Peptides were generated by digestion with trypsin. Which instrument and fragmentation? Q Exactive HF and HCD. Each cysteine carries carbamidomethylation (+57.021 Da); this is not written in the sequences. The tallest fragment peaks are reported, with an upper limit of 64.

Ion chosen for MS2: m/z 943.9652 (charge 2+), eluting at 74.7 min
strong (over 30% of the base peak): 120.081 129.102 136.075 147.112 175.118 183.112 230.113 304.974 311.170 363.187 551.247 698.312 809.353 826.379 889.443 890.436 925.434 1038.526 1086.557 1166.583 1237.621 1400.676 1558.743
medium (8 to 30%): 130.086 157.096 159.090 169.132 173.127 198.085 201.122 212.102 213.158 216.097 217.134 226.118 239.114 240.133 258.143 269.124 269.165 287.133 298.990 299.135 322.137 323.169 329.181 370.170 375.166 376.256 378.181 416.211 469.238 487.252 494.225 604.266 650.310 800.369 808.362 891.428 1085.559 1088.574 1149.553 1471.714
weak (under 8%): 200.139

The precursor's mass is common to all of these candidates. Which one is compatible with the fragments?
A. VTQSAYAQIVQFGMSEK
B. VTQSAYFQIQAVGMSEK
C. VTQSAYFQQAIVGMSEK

Answer: A, VTQSAYAQIVQFGMSEK.

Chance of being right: 0.99
Labelled peaks: 120.08: imm. F, 129.10: y1-H2O, 130.09: y1-NH3, 136.08: imm. Y, 147.11: y1, 173.13: a2, 183.11: b2-H2O, 198.09: internal QS-H2O, 201.12: b2, 212.10: internal TQ-H2O, 213.16: internal IV, 216.10: internal QS, 230.11: internal TQ, 258.14: y2-H2O, 269.12: internal QSA-H2O, 287.13: internal QSA, 311.17: b3-H2O, 322.14: internal SAY, 329.18: b3, 363.19: y3, 416.21: b4, 469.24: b5-H2O, 487.25: b5, 494.23: y4, 551.25: y5, 650.31: b6, 698.31: y6, 808.36: y7-H2O, 809.35: y7-NH3, 826.38: y7, 925.43: y8, 1038.53: y9, 1149.55: y10-NH3, 1166.58: y10, 1237.62: y11, 1400.68: y12, 1471.71: y13, 1558.74: y14